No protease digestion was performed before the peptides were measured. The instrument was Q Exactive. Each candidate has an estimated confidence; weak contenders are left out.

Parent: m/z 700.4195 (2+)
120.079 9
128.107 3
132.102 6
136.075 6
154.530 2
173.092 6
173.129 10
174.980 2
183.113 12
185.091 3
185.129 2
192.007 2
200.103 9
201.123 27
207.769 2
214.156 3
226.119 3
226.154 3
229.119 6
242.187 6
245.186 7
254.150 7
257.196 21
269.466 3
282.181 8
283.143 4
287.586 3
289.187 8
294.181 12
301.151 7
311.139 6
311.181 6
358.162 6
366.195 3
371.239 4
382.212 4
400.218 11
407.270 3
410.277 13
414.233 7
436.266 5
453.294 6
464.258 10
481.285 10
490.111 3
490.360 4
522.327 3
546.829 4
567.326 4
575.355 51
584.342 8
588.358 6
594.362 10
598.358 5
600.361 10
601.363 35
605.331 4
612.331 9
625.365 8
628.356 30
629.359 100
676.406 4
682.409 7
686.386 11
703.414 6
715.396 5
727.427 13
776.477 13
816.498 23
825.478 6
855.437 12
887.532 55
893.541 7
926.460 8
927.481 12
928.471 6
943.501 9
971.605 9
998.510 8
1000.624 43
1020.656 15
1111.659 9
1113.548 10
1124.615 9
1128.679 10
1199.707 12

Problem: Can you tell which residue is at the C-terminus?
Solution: F, phenylalanine.

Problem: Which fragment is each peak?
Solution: 294.18 y_2 +KF | 575.36 y_5 +PAL | 703.41 y_6 +Q | 816.50 y_7 +L | 887.53 y_8 +A | 1000.62 y_9 +I | 1128.68 y_10 +Q | 1199.71 y_11 +A | 600.36 y_11++ | 201.12 b_2 +VT | 400.22 b_4 +AQ | 584.34 b_6 +IA | 825.48 b_8 +LQ | 686.39 y_6-NH3 | 1111.66 y_10-NH3 | 183.11 b_2-H2O | 254.15 b_3-H2O | 382.21 b_4-H2O | 173.13 a_2 | 282.18 int(PAL) | 301.15 int(TAQ) | 410.28 int(PALK) | 414.23 int(TAQI) | 120.08 immonium F

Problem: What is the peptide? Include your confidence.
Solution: VTAQIALQPALKF - 99%

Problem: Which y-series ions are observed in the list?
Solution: y2, y5, y6, y7, y8, y9, y10 and y11.